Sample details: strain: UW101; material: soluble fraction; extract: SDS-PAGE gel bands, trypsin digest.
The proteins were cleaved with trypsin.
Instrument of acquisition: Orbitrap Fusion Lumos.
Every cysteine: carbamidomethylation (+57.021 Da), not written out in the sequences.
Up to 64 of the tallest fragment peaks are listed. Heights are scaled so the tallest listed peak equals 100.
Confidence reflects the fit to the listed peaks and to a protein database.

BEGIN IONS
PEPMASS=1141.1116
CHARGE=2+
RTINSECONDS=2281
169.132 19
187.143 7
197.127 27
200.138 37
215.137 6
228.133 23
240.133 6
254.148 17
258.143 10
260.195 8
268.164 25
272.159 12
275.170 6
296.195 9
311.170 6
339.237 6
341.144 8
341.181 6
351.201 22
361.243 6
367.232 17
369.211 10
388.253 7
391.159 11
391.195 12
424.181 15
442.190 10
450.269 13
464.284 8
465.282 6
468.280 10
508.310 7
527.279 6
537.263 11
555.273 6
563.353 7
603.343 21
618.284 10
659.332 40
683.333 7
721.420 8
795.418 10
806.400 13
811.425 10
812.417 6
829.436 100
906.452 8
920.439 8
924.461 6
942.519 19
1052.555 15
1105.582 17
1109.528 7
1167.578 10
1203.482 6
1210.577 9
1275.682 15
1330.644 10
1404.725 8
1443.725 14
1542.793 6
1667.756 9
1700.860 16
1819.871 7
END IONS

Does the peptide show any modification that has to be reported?
No, none.

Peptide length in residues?
Residues: 21.

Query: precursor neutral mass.
It comes to 2280.209 Da, via (m/z − 1.00728) × 2.

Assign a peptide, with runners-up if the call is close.
1) VPVATIGTVLYDKEGTEFTIK (confidence 99%)

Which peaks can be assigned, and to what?
  260.195 y2 +IK
  361.243 y3 +T
  508.310 y4 +F
  795.418 y7 +GTE
  924.461 y8 +E
  1052.555 y9 +K
  1167.578 y10 +D
  1330.644 y11 +Y
  1443.725 y12 +L
  1542.793 y13 +V
  1700.860 y15 +GT
  197.127 b2 +VP
  296.195 b3 +V
  367.232 b4 +A
  468.280 b5 +T
  906.452 y8-18
  450.269 b5-18
  563.353 b6-18
  721.420 b8-18
  169.132 a2
  339.237 a4
  240.133 internal-GTV-18
  254.148 internal-VAT-18
  258.143 internal-GTV
  268.164 internal-PVA
  272.159 internal-VAT
  369.211 internal-PVAT
Looks chimeric with: NIYSGTIQEGIYLPEGGTIQK/2 at m/z 1141.08, with b2 228.133, y2 275.170, y3 388.253, b3 391.195, y6 603.343, y8 829.436, y9 942.519, y10 1105.582, y12 1275.682, y13 1404.725